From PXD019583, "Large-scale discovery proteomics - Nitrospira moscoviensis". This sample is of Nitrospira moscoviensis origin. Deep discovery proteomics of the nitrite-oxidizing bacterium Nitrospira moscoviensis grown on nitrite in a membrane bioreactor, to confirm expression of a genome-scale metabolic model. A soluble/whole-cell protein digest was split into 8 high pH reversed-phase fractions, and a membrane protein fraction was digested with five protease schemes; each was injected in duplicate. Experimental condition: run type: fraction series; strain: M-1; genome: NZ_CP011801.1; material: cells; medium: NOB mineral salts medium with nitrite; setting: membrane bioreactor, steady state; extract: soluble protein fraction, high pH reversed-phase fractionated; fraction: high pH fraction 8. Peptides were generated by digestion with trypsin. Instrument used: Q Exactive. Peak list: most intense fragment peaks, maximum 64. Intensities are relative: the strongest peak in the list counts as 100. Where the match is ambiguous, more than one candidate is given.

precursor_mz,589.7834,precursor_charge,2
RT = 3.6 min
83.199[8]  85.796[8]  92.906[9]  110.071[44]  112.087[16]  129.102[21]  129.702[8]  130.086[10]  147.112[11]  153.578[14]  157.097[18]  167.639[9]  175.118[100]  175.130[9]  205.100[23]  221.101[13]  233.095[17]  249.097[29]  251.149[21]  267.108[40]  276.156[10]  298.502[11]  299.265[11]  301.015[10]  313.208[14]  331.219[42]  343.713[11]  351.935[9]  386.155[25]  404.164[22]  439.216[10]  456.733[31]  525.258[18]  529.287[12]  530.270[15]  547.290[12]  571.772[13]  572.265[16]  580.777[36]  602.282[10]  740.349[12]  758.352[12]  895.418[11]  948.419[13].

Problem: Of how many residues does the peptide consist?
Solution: Number of residues: 9.

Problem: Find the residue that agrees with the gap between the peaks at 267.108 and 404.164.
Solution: Observed 137.056, residue mass 137.059, matched to histidine (H).

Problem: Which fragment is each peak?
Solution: {"175.118": "y1 +R", "331.219": "y2 +R", "547.290": "y4 +TD", "456.733": "y7++ +HLD", "525.258": "y8++ +H", "267.108": "b2 +EH", "404.164": "b3 +H", "313.208": "y2-H2O", "529.287": "y4-H2O", "530.270": "y4-NH3", "895.418": "y7-NH3", "249.097": "b2-H2O", "386.155": "b3-H2O", "580.777": "prec-H2O++", "251.149": "HL internal", "110.071": "Imm-H", "112.087": "Imm-R-NH3"}

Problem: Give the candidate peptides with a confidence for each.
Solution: EHHLDTDRR
Confidence: confident
Alternatives: nothing close

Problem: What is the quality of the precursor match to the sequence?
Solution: Theoretical m/z = 589.7867, thus error = -5.6 ppm.